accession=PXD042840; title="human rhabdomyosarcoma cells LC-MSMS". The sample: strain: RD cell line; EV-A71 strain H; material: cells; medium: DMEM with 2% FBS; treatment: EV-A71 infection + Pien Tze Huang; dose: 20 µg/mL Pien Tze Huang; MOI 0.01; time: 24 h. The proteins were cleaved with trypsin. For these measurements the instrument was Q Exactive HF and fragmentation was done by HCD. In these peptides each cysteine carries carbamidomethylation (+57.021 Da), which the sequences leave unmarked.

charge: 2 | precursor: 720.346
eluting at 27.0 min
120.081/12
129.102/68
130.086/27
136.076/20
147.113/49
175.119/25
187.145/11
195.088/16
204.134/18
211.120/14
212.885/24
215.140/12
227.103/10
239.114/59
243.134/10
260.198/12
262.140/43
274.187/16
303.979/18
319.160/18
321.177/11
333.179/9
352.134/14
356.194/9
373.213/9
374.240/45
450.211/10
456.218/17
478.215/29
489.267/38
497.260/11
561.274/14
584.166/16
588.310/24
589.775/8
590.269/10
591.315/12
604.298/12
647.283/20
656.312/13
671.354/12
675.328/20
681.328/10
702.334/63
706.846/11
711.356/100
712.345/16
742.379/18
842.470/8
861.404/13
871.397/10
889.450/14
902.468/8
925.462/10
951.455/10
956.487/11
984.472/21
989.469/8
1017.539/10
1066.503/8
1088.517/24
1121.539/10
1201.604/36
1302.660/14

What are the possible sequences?
RDGWPAMGIHGDK
How sure: near certain, 99%
Also possible: none

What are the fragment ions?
{"147.113": "y1", "262.140": "y2", "319.160": "y3", "456.218": "y4", "925.462": "y9", "871.397": "b8", "984.472": "b9", "1121.539": "b10", "561.274": "b10^2", "589.775": "b11^2", "647.283": "b12^2", "129.102": "y1-18", "130.086": "y1-17"}

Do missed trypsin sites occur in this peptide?
Total missed: 1 (after R1).

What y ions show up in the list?
y1, y2, y3, y4 and y9.

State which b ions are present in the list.
b8, b9, b10, b11 and b12.

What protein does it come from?
Probable ATP-dependent RNA helicase DDX5 (DDX5, P17844), residues 363 to 375.